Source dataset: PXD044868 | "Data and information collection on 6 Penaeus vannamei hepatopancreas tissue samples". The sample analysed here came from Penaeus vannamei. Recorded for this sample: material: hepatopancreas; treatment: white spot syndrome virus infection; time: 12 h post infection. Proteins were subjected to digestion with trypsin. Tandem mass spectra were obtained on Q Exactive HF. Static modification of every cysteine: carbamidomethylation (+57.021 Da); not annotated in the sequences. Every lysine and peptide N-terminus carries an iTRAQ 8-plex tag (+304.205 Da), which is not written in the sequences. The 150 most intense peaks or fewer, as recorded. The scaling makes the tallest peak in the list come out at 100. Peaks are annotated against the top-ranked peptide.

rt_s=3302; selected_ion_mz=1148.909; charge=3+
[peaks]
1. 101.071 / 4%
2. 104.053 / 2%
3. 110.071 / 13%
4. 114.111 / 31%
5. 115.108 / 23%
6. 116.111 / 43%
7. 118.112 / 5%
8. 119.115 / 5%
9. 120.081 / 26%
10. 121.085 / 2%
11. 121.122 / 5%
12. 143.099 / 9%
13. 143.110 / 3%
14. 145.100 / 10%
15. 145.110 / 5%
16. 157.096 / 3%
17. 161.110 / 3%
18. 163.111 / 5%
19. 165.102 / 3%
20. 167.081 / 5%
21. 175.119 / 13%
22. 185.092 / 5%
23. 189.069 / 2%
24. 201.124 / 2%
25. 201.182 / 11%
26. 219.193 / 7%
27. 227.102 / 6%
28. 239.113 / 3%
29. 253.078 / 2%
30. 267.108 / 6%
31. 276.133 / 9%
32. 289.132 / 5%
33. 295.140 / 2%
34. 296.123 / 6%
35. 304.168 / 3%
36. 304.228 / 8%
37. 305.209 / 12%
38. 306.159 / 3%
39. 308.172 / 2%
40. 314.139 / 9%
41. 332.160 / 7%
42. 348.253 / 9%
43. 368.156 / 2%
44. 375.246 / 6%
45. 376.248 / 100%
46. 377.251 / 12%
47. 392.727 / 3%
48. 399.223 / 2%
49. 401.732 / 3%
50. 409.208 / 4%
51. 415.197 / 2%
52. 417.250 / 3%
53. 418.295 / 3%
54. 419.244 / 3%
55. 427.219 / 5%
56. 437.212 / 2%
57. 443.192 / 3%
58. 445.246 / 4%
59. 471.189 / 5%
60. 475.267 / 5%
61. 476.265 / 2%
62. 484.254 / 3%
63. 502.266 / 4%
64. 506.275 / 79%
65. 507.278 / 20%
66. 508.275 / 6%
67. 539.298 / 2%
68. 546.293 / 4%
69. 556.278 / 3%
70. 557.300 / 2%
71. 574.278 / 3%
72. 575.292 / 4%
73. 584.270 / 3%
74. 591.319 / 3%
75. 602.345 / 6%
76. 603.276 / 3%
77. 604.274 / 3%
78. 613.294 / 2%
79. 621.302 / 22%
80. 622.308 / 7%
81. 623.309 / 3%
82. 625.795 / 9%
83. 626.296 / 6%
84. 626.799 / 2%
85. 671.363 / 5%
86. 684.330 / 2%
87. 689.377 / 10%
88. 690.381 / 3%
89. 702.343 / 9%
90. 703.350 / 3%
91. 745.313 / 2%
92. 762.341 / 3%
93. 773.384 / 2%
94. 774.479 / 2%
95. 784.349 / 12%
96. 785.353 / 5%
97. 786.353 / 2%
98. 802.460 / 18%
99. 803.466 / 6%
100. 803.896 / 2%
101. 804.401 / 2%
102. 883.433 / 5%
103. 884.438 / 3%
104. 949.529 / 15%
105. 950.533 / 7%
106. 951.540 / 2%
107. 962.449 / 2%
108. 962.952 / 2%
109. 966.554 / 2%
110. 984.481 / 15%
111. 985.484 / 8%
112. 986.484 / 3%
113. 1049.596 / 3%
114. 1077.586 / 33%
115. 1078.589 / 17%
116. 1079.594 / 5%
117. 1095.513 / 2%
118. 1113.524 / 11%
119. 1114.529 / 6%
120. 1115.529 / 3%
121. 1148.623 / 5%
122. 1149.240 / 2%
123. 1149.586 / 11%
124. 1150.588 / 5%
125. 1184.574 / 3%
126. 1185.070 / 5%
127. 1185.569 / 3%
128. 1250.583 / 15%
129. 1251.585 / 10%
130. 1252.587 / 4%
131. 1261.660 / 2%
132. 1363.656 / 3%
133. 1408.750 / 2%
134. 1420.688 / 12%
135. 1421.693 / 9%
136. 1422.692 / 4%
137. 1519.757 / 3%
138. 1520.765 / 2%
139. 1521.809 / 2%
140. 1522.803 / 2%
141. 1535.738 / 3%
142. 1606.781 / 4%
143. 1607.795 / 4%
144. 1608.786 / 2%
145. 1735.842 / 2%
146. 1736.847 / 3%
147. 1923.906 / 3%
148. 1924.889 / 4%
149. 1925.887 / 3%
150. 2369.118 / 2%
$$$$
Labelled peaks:
* 101.071 = imm(Q)
* 104.053 = imm(M)
* 110.071 = imm(H)
* 114.111 = reporter
* 115.108 = reporter
* 116.111 = reporter
* 118.112 = reporter
* 119.115 = reporter
* 121.122 = reporter
* 157.096 = internal-VG
* 167.081 = internal-PS-H2O
* 175.119 = y1
* 185.092 = internal-PS
* 189.069 = internal-GM
* 201.124 = internal-SL
* 227.102 = internal-PE
* 239.113 = internal-HE-CO
* 267.108 = internal-HE
* 276.133 = internal-FQ
* 289.132 = y2-NH3
* 306.159 = y2
* 308.172 = internal-GIH
* 332.160 = internal-PSF
* 348.253 = a1
* 368.156 = internal-HET
* 376.248 = b1
* 377.251 = b1+i
* 419.244 = y3
* 427.219 = internal-PESL
* 437.212 = internal-GIHE
* 445.246 = internal-PSFL
* 502.266 = internal-PSFLG
* 506.275 = y4
* 507.278 = y4+i
* 602.345 = b3
* 621.302 = y5
* 622.308 = y5+i
* 623.309 = y5+2i
* 625.795 = y10²⁺
* 626.296 = y10²⁺+i
* 626.799 = y10²⁺+2i
* 671.363 = b4-H2O
* 689.377 = b4
* 690.381 = b4+i
* 702.343 = internal-PESLFQ
* 703.350 = internal-PESLFQ+i
* 802.460 = b5
* 803.466 = b5+i
* 803.896 = y14²⁺
* 804.401 = y14²⁺+i
* 883.433 = y7
* 884.438 = y7+i
* 949.529 = b6
* 950.533 = b6+i
* 951.540 = b6+2i
* 962.449 = y17²⁺
* 962.952 = y17²⁺+i
* 984.481 = y8
* 985.484 = y8+i
* 986.484 = y8+2i
* 1049.596 = a7
* 1077.586 = b7
* 1078.589 = b7+i
* 1079.594 = b7+2i
* 1095.513 = y9-H2O
* 1113.524 = y9
* 1114.529 = y9+i
* 1115.529 = y9+2i
* 1184.574 = y21²⁺
* 1185.070 = y21²⁺+i
* 1185.569 = y21²⁺+2i
* 1250.583 = y10
* 1251.585 = y10+i
* 1252.587 = y10+2i
* 1363.656 = y11
* 1408.750 = b10
* 1420.688 = y12
* 1421.693 = y12+i
* 1422.692 = y12+2i
* 1519.757 = y13
* 1520.765 = y13+i
* 1606.781 = y14
* 1607.795 = y14+i
* 1608.786 = y14+2i
* 1735.842 = y15
* 1736.847 = y15+i
* 1923.906 = y17
Candidates:
1) APESLFQPSFLGMESVGIHETVYN[Deamidated]SIMR | 0.99
Mods: deamidation on N24
Calculated monoisotopic mass: 3443.7048 Da
Bonds covered: 22 of 27
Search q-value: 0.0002
Protein: Actin 1 (C7M84_012589, A0A3R7M7G7)
Taxon: Penaeus vannamei
Observed mass: 3443.705 Da